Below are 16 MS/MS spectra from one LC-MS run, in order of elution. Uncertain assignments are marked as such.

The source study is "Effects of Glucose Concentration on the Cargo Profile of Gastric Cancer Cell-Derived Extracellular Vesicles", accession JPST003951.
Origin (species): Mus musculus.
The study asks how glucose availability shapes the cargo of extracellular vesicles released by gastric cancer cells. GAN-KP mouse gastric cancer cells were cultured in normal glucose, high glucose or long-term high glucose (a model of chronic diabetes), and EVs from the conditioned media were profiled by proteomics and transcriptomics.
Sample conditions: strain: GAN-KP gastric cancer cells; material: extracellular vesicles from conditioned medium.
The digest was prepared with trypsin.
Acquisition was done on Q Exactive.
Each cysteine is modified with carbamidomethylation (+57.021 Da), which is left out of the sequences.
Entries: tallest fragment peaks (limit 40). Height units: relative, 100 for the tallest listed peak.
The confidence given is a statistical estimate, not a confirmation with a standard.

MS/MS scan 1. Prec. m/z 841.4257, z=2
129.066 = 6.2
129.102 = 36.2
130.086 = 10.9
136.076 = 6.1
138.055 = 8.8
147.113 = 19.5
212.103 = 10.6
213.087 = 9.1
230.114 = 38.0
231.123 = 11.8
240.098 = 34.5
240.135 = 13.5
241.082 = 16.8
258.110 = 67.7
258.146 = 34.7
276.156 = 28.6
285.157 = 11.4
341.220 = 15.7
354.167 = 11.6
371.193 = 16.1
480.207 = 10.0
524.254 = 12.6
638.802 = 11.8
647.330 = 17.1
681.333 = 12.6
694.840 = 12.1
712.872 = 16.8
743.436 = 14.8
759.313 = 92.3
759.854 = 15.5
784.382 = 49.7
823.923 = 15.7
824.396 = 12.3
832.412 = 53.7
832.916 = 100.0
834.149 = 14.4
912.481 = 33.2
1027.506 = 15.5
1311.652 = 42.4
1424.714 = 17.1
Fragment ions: 147.113 is y1 | 276.156 is y2 | 647.330 is y5 | 784.382 is y6 | 912.481 is y7 | 1027.506 is y8 | 1311.652 is y11 | 712.872 is y12^2 | 258.110 is b2 | 371.193 is b3 | 129.102 is y1-H2O | 130.086 is y1-NH3 | 258.146 is y2-H2O | 240.098 is b2-H2O | 241.082 is b2-NH3 | 354.167 is b3-NH3 | 524.254 is b5-H2O | 638.802 is b11-NH3^2 | 694.840 is b12-H2O^2 | 759.854 is b13-NH3^2 | 230.114 is a2 | 832.412 is precursor-H2O^2 | 832.916 is precursor-NH3^2 | 285.157 is int IGN
Peptide: QEIGNLDKHEELEK
Posterior probability: 99%
Formula: C71H116N20O27; Calculated mass: 1680.8319 Da; Taxon: Mus musculus; Order not fixed by the main ion series: Q1-E2, G4-L6, E10-L12

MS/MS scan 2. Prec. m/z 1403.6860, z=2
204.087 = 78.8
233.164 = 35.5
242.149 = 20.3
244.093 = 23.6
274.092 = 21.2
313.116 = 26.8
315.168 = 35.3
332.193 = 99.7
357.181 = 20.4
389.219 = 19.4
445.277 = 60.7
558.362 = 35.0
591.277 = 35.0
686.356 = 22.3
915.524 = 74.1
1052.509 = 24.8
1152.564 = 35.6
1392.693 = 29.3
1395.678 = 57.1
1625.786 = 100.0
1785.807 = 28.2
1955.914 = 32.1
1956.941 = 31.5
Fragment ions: 332.193 is y3 | 445.277 is y4 | 558.362 is y5 | 915.524 is y8 | 1625.786 is y14 | 1785.807 is y15 | 1955.914 is y17 | 389.219 is b3 | 591.277 is b5 | 315.168 is y3-NH3 | 686.356 is b6-H2O | 233.164 is a2 | 242.149 is int IQ | 244.093 is int QD
Peptide: FIQDSIFGLCPHMTEDNKDLIQGK
Posterior probability: 90%
Formula: C123H192N32O39S2; Calculated mass: 2805.3466 Da; Taxon: Mus musculus; Order not fixed by the main ion series: F1-Q3, D4-S5, I6-F7, G8-L9, P11-D16, N17-D19, Q22-K24

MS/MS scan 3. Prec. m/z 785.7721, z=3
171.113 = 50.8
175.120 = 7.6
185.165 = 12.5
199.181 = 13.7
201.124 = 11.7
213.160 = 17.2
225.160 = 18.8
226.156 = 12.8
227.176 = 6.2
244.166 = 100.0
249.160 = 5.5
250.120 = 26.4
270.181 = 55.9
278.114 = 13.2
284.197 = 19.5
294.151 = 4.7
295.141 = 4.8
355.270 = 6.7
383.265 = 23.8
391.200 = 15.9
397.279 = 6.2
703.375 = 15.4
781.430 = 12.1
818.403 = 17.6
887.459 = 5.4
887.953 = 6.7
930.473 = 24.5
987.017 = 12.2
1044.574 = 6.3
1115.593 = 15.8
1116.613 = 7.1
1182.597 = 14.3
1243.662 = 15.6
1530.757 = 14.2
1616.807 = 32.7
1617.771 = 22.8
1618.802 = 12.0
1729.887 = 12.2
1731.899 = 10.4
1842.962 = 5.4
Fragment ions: 244.166 is y2 | 703.375 is y6 | 818.403 is y7 | 1044.574 is y9 | 1115.593 is y10 | 1243.662 is y11 | 930.473 is y18^2 | 987.017 is y19^2 | 171.113 is b2 | 270.181 is b3 | 383.265 is b4 | 226.156 is y2-H2O | 355.270 is a4 | 185.165 is int VL-CO | 199.181 is int LI-CO | 201.124 is int IS | 213.160 is int VL | 227.176 is int LI | 284.197 is int AVL | 397.279 is int AVLI
Peptide: VAVLISGTGSNLQALIDSTRDPK
Posterior probability: 90%
Formula: C101H175N29O35; Calculated mass: 2354.2805 Da; Taxon: Mus musculus; Order not fixed by the main ion series: V1-A2, S6-L12, S18-D21, P22-K23

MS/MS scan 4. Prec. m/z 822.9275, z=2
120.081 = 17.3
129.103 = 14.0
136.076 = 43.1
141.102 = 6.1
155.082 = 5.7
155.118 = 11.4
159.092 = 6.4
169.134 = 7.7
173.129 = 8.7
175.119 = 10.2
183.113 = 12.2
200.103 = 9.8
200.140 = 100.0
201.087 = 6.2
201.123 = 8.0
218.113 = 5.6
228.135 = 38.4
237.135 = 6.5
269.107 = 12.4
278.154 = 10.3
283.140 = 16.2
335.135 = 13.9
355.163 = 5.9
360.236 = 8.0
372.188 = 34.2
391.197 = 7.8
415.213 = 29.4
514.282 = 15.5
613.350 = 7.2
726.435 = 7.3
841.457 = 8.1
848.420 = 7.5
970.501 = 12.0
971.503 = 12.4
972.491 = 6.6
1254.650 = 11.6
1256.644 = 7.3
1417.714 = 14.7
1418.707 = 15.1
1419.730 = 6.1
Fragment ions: 278.154 is y2 | 415.213 is y3 | 514.282 is y4 | 613.350 is y5 | 726.435 is y6 | 841.457 is y7 | 970.501 is y8 | 1254.650 is y11 | 1417.714 is y12 | 228.135 is b2 | 391.197 is b3 | 129.103 is y1-H2O | 200.140 is a2 | 237.135 is int VH | 269.107 is int HM | 335.135 is int YGN | 136.076 is Imm-Y | 971.503 is y8+i | 1418.707 is y12+i
Peptide: NIYGNIEDLVVHMK
Posterior probability: 99%
Formula: C73H117N19O22S; Calculated mass: 1643.8341 Da; Taxon: Mus musculus; Order not fixed by the main ion series: N1-I2, G4-I6, M13-K14

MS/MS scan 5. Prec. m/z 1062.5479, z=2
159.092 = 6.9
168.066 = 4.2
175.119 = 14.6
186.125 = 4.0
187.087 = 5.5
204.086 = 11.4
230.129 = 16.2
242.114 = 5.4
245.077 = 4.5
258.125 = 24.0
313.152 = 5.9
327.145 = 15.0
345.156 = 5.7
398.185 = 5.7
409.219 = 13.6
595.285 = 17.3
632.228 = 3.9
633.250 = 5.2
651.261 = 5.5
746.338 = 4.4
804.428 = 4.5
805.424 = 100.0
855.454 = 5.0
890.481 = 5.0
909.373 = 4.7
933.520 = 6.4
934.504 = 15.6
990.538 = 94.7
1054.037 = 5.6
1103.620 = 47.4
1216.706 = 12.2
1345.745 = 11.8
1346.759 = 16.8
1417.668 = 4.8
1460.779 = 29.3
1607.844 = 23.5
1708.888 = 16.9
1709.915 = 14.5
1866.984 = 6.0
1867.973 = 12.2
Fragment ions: 175.119 is y1 | 409.219 is y3 | 595.285 is y5 | 805.424 is y7 | 933.520 is y8 | 990.538 is y9 | 1103.620 is y10 | 1216.706 is y11 | 1345.745 is y12 | 1460.779 is y13 | 1607.844 is y14 | 804.428 is y14^2 | 1708.888 is y15 | 890.481 is y16^2 | 1866.984 is y17 | 258.125 is b2 | 345.156 is b3 | 327.145 is b3-H2O | 398.185 is b4-H2O | 230.129 is a2 | 1054.037 is precursor-NH3^2 | 186.125 is int GK | 245.077 is int DE | 159.092 is Imm-W | 1346.759 is y12+i | 1867.973 is y17+i
Peptide: AWSATFDELIGKPIGEFSR
Posterior probability: 99%
Formula: C98H146N24O29; Calculated mass: 2123.0688 Da; Taxon: Mus musculus; Order not fixed by the main ion series: A1-W2, P13-I14, G15-E16, F17-S18

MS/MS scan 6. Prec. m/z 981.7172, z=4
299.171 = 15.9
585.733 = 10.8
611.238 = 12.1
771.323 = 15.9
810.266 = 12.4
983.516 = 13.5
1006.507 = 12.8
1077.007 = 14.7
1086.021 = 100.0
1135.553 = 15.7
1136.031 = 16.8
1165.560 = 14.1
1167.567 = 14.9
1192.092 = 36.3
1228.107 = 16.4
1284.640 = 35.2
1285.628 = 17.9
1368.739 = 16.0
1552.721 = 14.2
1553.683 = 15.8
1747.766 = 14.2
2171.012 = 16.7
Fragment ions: 1165.560 is y10 | 1552.721 is y13 | 2171.012 is y19 | 1086.021 is y19^2 | 1135.553 is y20^2 | 1192.092 is y21^2 | 1284.640 is y23^2 | 1077.007 is y19-H2O^2 | 810.266 is b8-H2O | 299.171 is int NAL
Peptide: TM[Oxidation]M[Oxidation]ACGGSIQTSVNALVPDVLGHCQVFEETQIGGER
Posterior probability: 60%

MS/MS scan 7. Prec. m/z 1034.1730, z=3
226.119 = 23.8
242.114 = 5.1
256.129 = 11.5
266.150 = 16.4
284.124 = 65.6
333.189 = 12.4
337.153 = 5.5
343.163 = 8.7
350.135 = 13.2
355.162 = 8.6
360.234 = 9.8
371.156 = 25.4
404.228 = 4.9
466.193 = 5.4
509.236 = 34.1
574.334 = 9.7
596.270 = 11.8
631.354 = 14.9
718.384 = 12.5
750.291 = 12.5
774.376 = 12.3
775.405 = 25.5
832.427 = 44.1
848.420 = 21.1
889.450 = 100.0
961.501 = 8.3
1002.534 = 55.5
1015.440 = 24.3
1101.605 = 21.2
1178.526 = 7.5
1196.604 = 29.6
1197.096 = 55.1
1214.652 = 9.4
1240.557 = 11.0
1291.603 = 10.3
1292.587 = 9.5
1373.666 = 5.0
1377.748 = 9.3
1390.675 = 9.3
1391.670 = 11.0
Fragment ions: 333.189 is y3 | 404.228 is y4 | 574.334 is y6 | 631.354 is y7 | 718.384 is y8 | 775.405 is y9 | 832.427 is y10 | 889.450 is y11 | 1002.534 is y12 | 1101.605 is y13 | 1377.748 is y15 | 1196.604 is y25^2 | 1373.666 is y28^2 | 355.162 is b4 | 337.153 is b4-H2O | 466.193 is b5-H2O | 226.119 is int PQ | 242.114 is int SPG | 266.150 is int PPA | 284.124 is int PGE | 350.135 is int SFD | 371.156 is int SPGE | 509.236 is int PGEPQ | 1197.096 is y25^2+i
Peptide: [Acetyl]-ASPGEPQPPAPDTSSFDYLVIGGGSGGLASAR
Posterior probability: 90%
Formula: C135H206N36O48; Calculated mass: 3099.4785 Da; Taxon: Mus musculus; Order not fixed by the main ion series: A1-G4, E5-Q7, P8-D17, Y18-L19, G27-L28, S30-R32

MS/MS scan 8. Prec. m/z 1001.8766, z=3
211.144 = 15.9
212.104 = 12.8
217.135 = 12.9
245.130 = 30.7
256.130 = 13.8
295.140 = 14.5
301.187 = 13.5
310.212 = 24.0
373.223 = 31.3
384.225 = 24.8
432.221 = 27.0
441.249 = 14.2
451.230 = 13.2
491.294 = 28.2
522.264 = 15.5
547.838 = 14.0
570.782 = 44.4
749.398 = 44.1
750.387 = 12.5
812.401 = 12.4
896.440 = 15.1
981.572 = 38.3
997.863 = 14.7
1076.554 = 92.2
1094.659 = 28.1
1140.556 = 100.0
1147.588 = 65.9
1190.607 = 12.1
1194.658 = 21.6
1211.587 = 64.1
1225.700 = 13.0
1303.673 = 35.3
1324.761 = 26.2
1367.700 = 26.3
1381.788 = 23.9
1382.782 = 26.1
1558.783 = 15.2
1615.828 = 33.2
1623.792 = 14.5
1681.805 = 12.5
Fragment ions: 432.221 is y3 | 749.398 is y6 | 896.440 is y7 | 1140.556 is y9 | 570.782 is y9^2 | 1211.587 is y10 | 1367.700 is y12 | 211.144 is b2 | 981.572 is b9 | 491.294 is b9^2 | 1094.659 is b10 | 547.838 is b10^2 | 1225.700 is b11 | 1324.761 is b12 | 1381.788 is b13 | 1076.554 is y9-CH4SO | 1303.673 is y12-CH4SO | 1615.828 is y16-CH4SO | 384.225 is b7-H2O^2 | 1147.588 is b23-H2O^2 | 212.104 is int GPG | 217.135 is int PF-CO | 245.130 is int PF | 256.130 is int PGT | 310.212 is int PVI | 373.223 is int PFK | 1382.782 is b13+i
Peptide: LPFKPTTPVIMVGPGTGVAPFM[Oxidation]GFIQER
Posterior probability: 90%
Formula: C140H219N33O36S2; Calculated mass: 3002.5762 Da; Taxon: Mus musculus; Order not fixed by the main ion series: L1-P2, F3-V9, P14-T16, G17-V18, P20-F21, G23-I25, Q26-R28

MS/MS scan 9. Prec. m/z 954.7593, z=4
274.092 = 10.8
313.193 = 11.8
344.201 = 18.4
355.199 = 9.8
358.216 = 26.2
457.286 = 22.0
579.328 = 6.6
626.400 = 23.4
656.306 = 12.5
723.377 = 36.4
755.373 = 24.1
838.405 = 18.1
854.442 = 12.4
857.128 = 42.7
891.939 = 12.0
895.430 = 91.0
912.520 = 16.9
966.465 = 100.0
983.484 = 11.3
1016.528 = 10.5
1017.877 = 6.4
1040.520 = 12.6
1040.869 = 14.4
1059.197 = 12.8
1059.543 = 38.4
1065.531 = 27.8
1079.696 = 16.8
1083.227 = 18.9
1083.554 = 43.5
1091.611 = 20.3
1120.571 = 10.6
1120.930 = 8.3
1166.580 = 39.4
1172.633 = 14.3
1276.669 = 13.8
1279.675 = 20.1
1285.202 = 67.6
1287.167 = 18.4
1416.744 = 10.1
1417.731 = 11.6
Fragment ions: 626.400 is y5 | 1079.696 is y9 | 912.520 is y16^2 | 1172.633 is y20^2 | 1285.202 is y22^2 | 857.128 is y22^3 | 1016.528 is y26^3 | 1059.197 is y28^3 | 1120.571 is y30^3 | 358.216 is b3 | 457.286 is b4 | 1040.520 is b19^2 | 1276.669 is y22-NH3^2 | 344.201 is int IMV
Peptide: LIMVLAGASEFDPQYNKDSTSRPTDNILIPQLIR
Posterior probability: 90%
Formula: C169H275N45O53S; Calculated mass: 3814.9928 Da; Taxon: Mus musculus; Order not fixed by the main ion series: L1-M3, L5-A6, G7-A8, S9-D12, P13-Q14, Y15-D18, T20-D25, N26-I29, P30-R34

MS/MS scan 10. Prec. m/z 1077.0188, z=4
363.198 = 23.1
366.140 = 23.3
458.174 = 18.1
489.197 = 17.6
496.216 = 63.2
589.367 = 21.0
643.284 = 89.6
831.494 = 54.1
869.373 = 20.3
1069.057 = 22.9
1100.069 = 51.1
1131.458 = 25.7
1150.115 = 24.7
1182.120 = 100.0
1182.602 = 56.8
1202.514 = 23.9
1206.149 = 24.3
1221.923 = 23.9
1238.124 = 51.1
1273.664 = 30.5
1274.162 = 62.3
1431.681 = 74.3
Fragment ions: 363.198 is y3 | 589.367 is y5 | 831.494 is y7 | 1100.069 is y20^2 | 1273.664 is y23^2 | 496.216 is b5 | 643.284 is b6 | 869.373 is b8 | 1202.514 is b11 | 489.197 is int DFPE | 1274.162 is y23^2+i
Peptide: GSVHDFPEFDANQDAEALYTAM[Oxidation]KGFGSDKESILELITSR
Posterior probability: 90%
Formula: C188H286N48O66S; Calculated mass: 4304.0219 Da; Order not fixed by the main ion series: G1-D5, P7-E8, F9-A11, N12-E16, A17-Y19, T20-I32, L33-E34, T37-R39

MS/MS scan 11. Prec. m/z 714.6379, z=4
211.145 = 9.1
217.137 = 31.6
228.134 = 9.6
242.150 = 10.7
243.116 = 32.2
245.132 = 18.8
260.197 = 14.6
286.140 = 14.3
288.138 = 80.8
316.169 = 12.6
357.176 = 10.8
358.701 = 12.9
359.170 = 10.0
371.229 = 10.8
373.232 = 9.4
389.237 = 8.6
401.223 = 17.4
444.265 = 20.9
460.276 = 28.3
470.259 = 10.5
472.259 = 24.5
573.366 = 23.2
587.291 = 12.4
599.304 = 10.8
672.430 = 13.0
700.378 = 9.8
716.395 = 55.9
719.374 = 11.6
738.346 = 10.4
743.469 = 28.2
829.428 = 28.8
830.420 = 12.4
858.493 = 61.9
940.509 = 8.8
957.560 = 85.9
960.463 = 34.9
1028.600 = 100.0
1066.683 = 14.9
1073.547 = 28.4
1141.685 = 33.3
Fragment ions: 743.469 is y7 | 1066.683 is y10 | 738.346 is b13^2
Peptide: KAVM[Oxidation]DHVSDSFLETNVPLLVLIEAAK
Posterior probability: 60%

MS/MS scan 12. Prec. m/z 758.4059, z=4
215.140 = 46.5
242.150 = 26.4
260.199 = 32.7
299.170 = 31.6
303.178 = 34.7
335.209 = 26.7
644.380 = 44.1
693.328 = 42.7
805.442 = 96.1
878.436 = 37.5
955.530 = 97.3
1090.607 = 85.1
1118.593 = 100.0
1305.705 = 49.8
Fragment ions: 260.199 is y2 | 644.380 is y5 | 1090.607 is y9 | 215.140 is b2 | 955.530 is b8 | 1118.593 is b9 | 242.150 is int LQ | 299.170 is int GLQ
Peptide: TIGLREVWYFGLQYVDNKGFPTWLK
Posterior probability: 90%
Formula: C147H212N34O36; Calculated mass: 3029.5803 Da; Taxon: Mus musculus; Order not fixed by the main ion series: T1-I2, G3-W8, F10-D16, N17-F20, P21-W23, L24-K25

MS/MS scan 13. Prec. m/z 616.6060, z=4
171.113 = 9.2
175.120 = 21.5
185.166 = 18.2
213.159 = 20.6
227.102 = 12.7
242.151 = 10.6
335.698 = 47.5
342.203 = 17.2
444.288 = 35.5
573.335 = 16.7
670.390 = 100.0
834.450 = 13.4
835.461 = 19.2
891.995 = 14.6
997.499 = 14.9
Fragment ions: 175.120 is y1 | 444.288 is y4 | 573.335 is y5 | 670.390 is y6 | 335.698 is y6^2 | 213.159 is b2 | 342.203 is b3 | 185.166 is a2 | 171.113 is int LG | 227.102 is int PE | 242.151 is int LQ
Peptide: VLEVLQLSDALRDDILPELGVR
Posterior probability: 90%
Formula: C109H187N29O35; Calculated mass: 2462.3744 Da; Taxon: Mus musculus; Order not fixed by the main ion series: V1-L2, V4-L16, L19-V21

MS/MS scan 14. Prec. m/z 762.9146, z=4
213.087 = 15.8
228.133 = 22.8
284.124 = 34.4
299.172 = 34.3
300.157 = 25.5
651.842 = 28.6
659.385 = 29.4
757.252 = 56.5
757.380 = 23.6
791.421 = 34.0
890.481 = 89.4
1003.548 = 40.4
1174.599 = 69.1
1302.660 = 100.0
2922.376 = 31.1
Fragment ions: 659.385 is y5 | 1174.599 is y10 | 1302.660 is y12 | 651.842 is y12^2 | 300.157 is b3 | 757.380 is y6-NH3
Peptide: LADAFQYIEKDLILLGATAVEDRLQDK
Posterior probability: 60%

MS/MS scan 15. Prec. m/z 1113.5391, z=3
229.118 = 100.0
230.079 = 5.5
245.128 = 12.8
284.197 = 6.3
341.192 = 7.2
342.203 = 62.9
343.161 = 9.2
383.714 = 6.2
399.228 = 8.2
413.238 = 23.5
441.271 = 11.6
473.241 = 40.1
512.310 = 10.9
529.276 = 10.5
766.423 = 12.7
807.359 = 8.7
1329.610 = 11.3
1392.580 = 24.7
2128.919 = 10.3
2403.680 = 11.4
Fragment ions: 341.192 is y3 | 529.276 is y5 | 807.359 is y7 | 1392.580 is y11 | 229.118 is b2 | 342.203 is b3 | 441.271 is b4 | 512.310 is b5 | 230.079 is int ND | 245.128 is int PF | 284.197 is int IVA | 343.161 is int IND | 413.238 is int EIVA | 473.241 is int DPFI
Peptide: VEIVAINDPFIDLNYMVYM[Oxidation]FQYDSTHGK
Posterior probability: 85%
Formula: C153H224N34O46S2; Calculated mass: 3337.5675 Da; Order not fixed by the main ion series: V1-E2, I6-V17, Y18-Q21, Y22-D23, S24-T25, H26-K28

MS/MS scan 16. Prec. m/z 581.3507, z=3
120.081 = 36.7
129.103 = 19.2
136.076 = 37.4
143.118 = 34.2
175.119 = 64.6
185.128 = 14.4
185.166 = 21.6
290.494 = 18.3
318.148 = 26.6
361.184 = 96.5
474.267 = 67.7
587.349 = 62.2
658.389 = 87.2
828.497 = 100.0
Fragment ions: 175.119 is y1 | 361.184 is y3 | 474.267 is y4 | 587.349 is y5 | 658.389 is y6 | 828.497 is y8 | 318.148 is b3 | 185.128 is int AL
Peptide: M[Oxidation]VALSLLGIGLALLGER
Posterior probability: 90%
Formula: C78H140N20O22S; Calculated mass: 1741.0172 Da; Taxon: Mus musculus; Order not fixed by the main ion series: M1-A3, L4-I9, G10-L11, G15-E16